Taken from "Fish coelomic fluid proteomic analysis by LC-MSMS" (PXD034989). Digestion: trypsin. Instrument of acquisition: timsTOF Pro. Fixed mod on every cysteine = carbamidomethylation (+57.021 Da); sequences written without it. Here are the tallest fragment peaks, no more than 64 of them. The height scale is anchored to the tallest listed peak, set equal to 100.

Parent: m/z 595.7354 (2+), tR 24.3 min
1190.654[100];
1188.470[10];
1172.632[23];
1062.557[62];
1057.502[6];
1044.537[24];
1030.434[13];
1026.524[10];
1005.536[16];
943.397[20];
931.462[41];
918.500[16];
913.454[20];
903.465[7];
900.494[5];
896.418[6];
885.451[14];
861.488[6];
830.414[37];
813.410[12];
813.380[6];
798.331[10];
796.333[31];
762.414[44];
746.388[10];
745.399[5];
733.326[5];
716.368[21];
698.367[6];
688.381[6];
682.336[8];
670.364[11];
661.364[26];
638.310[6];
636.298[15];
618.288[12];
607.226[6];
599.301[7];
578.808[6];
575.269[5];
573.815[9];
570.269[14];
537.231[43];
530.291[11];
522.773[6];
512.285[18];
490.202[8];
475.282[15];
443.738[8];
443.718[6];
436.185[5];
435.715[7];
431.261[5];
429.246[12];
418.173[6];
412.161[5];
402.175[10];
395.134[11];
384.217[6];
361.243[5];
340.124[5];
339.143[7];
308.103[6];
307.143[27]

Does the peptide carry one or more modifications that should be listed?
No modification to report.

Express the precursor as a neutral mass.
Evaluating 2 × (m/z − 1.00728) gives 1189.456 Da.

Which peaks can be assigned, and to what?
307.143 y2 +CK, 436.185 y3 +E, 537.231 y4 +T, 636.298 y5 +V, 796.333 y6 +C, 943.397 y7 +F, 1030.434 y8 +S, 395.134 b3 +CSF, 418.173 y3-18, 618.288 y5-18

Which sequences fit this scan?
CSFCVTECK
ID confidence: secure, 99%
Further peaks fit a co-eluting peptide: KGSGVTWNTLK/2 at m/z 595.83, with 361.243 y3, 429.246 b5, 475.282 y4, 530.291 b6, 661.364 y5, 716.368 b7, 762.414 y6, 830.414 b8, 918.500 y8, 931.462 b9, 1005.536 y9, 1044.537 b10, 1062.557 y10